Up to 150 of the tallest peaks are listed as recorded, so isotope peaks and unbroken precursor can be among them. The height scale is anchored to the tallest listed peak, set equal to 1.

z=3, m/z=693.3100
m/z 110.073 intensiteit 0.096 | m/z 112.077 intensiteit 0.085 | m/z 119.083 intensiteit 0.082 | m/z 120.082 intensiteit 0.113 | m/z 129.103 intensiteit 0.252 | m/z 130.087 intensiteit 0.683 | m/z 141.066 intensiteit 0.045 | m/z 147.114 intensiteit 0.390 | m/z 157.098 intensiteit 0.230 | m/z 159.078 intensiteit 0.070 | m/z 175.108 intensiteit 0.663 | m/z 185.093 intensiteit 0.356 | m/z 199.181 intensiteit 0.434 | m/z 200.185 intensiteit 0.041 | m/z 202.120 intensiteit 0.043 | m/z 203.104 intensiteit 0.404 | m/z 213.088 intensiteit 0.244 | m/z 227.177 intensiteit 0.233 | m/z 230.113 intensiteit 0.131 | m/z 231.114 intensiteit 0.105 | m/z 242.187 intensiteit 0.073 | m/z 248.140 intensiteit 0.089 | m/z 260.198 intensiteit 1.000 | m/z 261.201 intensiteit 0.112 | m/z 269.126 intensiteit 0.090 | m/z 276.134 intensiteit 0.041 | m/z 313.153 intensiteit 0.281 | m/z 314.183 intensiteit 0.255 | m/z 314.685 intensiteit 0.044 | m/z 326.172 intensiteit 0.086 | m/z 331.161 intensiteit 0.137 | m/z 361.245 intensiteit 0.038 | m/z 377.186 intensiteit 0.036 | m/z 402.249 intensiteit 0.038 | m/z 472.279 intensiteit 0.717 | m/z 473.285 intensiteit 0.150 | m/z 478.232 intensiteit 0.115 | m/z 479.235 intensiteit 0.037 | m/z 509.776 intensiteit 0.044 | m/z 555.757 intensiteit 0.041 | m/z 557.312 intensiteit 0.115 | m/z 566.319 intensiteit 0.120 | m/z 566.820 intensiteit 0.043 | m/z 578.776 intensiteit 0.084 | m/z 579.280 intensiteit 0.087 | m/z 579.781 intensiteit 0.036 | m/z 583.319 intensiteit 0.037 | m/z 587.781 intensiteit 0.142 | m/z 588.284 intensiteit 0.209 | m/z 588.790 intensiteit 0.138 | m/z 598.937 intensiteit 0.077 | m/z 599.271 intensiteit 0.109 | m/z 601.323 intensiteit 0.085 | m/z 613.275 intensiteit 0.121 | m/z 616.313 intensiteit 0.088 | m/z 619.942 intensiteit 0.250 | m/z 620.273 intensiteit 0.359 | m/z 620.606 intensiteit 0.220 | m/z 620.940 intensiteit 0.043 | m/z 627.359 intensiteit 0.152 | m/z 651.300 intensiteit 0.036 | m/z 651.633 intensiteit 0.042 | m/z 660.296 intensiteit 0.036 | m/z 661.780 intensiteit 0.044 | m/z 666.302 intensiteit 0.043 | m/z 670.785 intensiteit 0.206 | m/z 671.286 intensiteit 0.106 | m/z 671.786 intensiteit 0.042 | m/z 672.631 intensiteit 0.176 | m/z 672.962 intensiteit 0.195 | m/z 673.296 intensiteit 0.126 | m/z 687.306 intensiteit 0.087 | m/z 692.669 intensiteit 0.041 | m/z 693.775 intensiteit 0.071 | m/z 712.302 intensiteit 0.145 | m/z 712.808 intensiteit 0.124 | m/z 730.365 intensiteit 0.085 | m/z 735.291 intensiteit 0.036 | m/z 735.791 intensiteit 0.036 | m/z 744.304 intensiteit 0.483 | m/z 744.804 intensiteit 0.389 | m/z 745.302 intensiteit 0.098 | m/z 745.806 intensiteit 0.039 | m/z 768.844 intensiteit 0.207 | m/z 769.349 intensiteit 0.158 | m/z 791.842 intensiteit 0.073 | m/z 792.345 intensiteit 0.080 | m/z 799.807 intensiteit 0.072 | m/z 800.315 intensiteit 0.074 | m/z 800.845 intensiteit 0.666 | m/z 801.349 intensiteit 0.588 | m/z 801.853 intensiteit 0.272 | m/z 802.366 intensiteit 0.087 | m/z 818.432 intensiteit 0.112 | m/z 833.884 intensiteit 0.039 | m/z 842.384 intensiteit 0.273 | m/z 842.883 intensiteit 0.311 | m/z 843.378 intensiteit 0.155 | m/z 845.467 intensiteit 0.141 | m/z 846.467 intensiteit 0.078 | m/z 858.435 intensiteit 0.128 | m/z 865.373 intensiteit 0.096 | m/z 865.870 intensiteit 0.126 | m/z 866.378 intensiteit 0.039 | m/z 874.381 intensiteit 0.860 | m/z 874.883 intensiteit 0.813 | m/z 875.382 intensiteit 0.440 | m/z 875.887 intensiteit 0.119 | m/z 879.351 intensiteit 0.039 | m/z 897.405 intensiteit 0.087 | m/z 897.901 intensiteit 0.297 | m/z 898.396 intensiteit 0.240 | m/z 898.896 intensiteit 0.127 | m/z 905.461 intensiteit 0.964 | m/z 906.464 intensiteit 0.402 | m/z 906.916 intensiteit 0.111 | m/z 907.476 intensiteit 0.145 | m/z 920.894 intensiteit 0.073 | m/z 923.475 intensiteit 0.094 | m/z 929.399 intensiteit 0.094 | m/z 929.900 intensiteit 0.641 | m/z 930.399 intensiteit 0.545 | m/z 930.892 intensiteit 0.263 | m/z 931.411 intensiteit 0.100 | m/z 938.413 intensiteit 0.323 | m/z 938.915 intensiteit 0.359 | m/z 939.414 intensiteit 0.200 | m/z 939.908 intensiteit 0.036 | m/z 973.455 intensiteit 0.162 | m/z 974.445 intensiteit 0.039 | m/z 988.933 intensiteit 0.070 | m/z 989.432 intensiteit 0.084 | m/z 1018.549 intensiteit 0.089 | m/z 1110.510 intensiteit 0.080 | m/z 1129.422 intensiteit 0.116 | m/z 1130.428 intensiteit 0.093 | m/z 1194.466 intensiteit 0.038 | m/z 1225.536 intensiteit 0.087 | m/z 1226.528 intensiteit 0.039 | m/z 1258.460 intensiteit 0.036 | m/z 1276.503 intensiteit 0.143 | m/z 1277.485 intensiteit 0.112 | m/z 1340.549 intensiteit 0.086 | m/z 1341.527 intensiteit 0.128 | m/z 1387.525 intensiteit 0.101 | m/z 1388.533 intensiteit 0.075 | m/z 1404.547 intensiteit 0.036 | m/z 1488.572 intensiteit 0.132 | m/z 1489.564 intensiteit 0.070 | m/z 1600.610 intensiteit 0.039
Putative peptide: TTQFLM[Oxidation]DDHDQEEPDLK (firm, 99%)
Mods: oxidation on M6 | Monoisotopic mass: 2076.8946 Da | Backbone bonds with an ion: 15 of 16 | Species: Homo sapiens | Residues the ladder does not order: P14-D15
Ion assignments:
- 147.114: y1
- 260.198: y2
- 472.279: y4
- 601.323: y5
- 730.365: y6
- 858.435: y7
- 973.455: y8
- 1110.510: y9
- 555.757: y9++
- 1225.536: y10
- 613.275: y10++
- 670.785: y11++
- 744.304: y12++
- 800.845: y13++
- 874.381: y14++
- 938.413: y15++
- 988.933: y16++
- 203.104: b2
- 331.161: b3
- 478.232: b4
- 129.103: y1-H2O
- 130.087: y1-NH3
- 242.187: y2-H2O
- 661.780: y11-H2O++
- 712.302: y12-CH4SO++
- 735.291: y12-H2O++
- 768.844: y13-CH4SO++
- 791.842: y13-H2O++
- 842.384: y14-CH4SO++
- 865.373: y14-H2O++
- 865.870: y14-NH3++
- 929.399: y15-H2O++
- 929.900: y15-NH3++
- 185.093: b2-H2O
- 313.153: b3-H2O
- 175.108: a2
- 687.306: prec-H2O+++
- 202.120: int. TQ-CO
- 213.088: int. PD
- 230.113: int. TQ
- 248.140: int. QF-CO
- 276.134: int. QF
- 326.172: int. PDL
- 377.186: int. TQF
- 110.073: imm(H)
- 120.082: imm(F)
- 261.201: y2 13C
- 473.285: y4 13C
- 479.235: b4 13C
- 671.286: y11++ 13C
- 671.786: y11++ 13C2
- 712.808: y12-CH4SO++ 13C
- 735.791: y12-H2O++ 13C
- 744.804: y12++ 13C
- 745.302: y12++ 13C2
- 745.806: y12++ 13C3
- 769.349: y13-CH4SO++ 13C
- 792.345: y13-H2O++ 13C
- 801.349: y13++ 13C
- 801.853: y13++ 13C2
- 842.883: y14-CH4SO++ 13C
- 843.378: y14-CH4SO++ 13C2
- 866.378: y14-NH3++ 13C
- 874.883: y14++ 13C
- 875.382: y14++ 13C2
- 875.887: y14++ 13C3
- 930.399: y15-NH3++ 13C
- 930.892: y15-NH3++ 13C2
- 938.915: y15++ 13C
- 939.414: y15++ 13C2
- 939.908: y15++ 13C3
- 989.432: y16++ 13C

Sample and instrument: The sample was prepared from Homo sapiens. Fragmentation | HCD.